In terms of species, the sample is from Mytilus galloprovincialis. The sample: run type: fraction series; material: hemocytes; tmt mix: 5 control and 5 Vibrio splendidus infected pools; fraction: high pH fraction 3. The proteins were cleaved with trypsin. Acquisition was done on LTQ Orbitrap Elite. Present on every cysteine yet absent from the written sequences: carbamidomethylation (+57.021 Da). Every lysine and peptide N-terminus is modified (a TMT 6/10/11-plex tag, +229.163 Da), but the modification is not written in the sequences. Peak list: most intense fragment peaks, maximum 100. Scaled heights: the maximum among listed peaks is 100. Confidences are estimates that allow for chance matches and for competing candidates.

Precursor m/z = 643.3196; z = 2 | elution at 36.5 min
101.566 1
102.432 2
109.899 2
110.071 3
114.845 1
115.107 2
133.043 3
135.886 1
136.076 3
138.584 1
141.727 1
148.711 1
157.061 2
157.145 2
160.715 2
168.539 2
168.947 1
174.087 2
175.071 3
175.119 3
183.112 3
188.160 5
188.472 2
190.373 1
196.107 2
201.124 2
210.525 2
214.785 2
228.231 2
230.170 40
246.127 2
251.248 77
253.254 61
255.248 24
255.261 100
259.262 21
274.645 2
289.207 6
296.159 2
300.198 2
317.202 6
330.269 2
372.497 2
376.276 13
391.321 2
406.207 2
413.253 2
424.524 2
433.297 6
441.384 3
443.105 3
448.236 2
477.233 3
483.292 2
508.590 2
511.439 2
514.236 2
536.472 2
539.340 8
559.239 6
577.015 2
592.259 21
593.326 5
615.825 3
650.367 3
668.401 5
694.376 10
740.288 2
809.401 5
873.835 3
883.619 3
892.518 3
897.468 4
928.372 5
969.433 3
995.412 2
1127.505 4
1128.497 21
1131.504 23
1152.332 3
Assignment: SCDTCGK
Est. probability: 90%
Not ruled out: none in contention
Chemical formula: C45[13C]8H90N12[15N]2O18S2 | Precursor error: +3.0 ppm | Matched intensity: 20% | Bonds covered: 6 of 6 | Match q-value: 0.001 | From protein: Agrin (MGAL_10B025405, A0A8B6BVN2) | Organism: Mytilus galloprovincialis | Neutral mass: 1284.625 Da
Interpreted peaks: 133.043 immonium C(cam), 230.170 intact tag, 289.207 a1, 317.202 b1, 376.276 y1, 433.297 y2, 477.233 b2, 592.259 b3, 593.326 y3, 694.376 y4, 809.401 y5, 969.433 y6